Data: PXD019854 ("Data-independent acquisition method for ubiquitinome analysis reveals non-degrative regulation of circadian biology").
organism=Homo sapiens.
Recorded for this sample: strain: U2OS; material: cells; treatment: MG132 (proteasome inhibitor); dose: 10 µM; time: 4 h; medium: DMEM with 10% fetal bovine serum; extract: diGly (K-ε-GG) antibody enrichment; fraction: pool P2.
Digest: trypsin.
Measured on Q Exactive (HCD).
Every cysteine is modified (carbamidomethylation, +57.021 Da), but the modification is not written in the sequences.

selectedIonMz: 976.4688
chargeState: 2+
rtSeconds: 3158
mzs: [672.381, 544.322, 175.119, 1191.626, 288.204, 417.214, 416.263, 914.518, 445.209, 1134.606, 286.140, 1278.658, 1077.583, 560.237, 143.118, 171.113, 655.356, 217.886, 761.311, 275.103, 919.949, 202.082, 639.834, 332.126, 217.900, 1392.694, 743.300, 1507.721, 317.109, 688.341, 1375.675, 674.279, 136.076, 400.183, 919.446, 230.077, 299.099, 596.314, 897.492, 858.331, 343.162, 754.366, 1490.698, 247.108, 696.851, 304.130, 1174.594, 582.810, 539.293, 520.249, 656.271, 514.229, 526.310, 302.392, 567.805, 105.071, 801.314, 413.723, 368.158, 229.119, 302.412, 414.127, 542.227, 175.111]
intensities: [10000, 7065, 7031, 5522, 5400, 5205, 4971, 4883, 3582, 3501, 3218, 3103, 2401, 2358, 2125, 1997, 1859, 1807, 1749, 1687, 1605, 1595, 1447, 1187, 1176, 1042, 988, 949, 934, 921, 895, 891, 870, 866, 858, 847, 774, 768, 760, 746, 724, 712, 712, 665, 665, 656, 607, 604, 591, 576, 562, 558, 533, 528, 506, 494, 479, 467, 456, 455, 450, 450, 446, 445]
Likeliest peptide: (pyro)-QYGLDNSGGYK(gg)QQQLR
Reliability: secure, 99%
Other contenders: n/a
PTMs: cyclisation to pyroglutamate on the N-terminus and a diglycine remnant of ubiquitin on K11 | Error: +2.4 ppm | Explained intensity: 91% | Backbone bonds with an ion: 14 of 15 | Source protein: Zinc finger-containing ubiquitin peptidase 1 (ZUP1, Q96AP4)
Peaks accounted for: 136.076 is imm Y, 143.118 is internal GL-CO, 171.113 is internal GL, 175.119 is y1, 202.082 is internal NS, 229.119 is internal LD, 230.077 is internal DN, 247.108 is a2, 275.103 is b2, 286.140 is internal GLD, 288.204 is y2, 299.099 is internal DNS-H2O, 304.130 is a3, 317.109 is internal DNS, 332.126 is b3, 343.162 is internal LDN, 400.183 is internal GLDN, 416.263 is y3, 417.214 is a4, 445.209 is b4, 520.249 is internal GGYK(gg), 526.310 is y4-H2O, 542.227 is b5-H2O, 544.322 is y4, 560.237 is b5, 567.805 is y8++, 596.314 is y9++, 639.834 is y10++, 655.356 is y5-NH3, 656.271 is b6-H2O, 672.381 is y5, 674.279 is b6, 688.341 is y11-NH3++, 696.851 is y11++, 743.300 is b7-H2O, 754.366 is y12++, 761.311 is b7, 801.314 is b8-NH3, 858.331 is b9-NH3, 897.492 is y6-NH3, 914.518 is y6, 1077.583 is y7, 1134.606 is y8, 1174.594 is y9-NH3, 1191.626 is y9, 1278.658 is y10, 1375.675 is y11-NH3, 1392.694 is y11, 1490.698 is y12-NH3, 1507.721 is y12